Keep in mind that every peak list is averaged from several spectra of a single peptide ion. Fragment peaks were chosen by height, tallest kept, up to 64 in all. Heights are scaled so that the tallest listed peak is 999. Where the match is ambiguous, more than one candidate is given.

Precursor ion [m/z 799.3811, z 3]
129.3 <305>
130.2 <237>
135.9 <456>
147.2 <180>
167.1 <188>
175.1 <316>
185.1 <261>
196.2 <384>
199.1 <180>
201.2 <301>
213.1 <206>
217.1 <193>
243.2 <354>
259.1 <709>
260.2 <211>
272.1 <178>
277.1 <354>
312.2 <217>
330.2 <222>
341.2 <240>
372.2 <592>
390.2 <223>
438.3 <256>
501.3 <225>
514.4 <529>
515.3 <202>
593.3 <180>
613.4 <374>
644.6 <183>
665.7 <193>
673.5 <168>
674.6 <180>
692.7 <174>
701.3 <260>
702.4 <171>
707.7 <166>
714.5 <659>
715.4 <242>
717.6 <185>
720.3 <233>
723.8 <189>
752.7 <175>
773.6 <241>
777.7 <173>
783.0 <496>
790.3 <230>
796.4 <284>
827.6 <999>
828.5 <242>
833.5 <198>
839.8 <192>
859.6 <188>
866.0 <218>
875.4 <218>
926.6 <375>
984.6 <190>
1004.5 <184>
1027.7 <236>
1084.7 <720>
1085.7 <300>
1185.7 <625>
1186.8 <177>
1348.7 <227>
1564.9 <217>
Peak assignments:
- 175.1: y1
- 259.1: b2-H2O
- 272.1: y2-H2O
- 277.1: b2
- 372.2: b3-H2O
- 390.2: b3
- 501.3: b4-H2O
- 514.4: y4
- 515.3: y4 iso1
- 593.3: y11²⁺
- 613.4: y5
- 701.3: b6-H2O
- 707.7: y19³⁺
- 714.5: y6
- 715.4: y6 iso1
- 783.0: y14²⁺
- 827.6: y7
- 828.5: y7 iso1
- 839.8: y15²⁺
- 875.4: y16²⁺
- 926.6: y8
- 1027.7: y9
- 1084.7: y10
- 1085.7: y10 iso1
- 1185.7: y11
- 1186.8: y11 iso1
- 1348.7: y12
- 1564.9: y14
Best match: EM(ox)LEEAISEYTGTVITVSHDR [0.99]
PTMs: oxidation on M2 | Elemental formula: C101H162N26O39S | Share of listed intensity explained: 56% | Order not fixed by the main ion series: E1-M2, S8-E9, S18-D20

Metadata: The biological source of the sample is Zea mays. Fragmentation: HCD. The fragment scans are low resolution (about ±0.5 m/z).